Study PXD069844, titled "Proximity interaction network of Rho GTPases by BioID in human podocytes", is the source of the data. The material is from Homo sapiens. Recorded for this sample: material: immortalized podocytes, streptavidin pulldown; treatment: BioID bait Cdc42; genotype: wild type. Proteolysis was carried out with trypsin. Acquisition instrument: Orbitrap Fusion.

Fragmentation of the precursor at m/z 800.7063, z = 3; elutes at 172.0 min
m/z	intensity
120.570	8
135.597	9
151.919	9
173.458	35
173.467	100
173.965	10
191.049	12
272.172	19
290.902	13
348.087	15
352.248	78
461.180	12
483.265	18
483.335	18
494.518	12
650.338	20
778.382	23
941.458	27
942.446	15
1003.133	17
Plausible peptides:
  GC(+58.01)ELVDLADEVASVYQSYQPR, strong, 90%
Precursor mass error: +0.8 ppm | Intensity explained: 25% | Cleavages seen: 5 of 20 | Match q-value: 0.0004 | Organism: Homo sapiens | Precursor neutral mass: 2399.097 Da | Stretches of unproven order: G1-E3, L4-V14, S17-Q19, P20-R21
Peak annotations:
941.458: y7
778.382: y6
650.338: y5
272.172: y2
348.087: b3
191.049: a2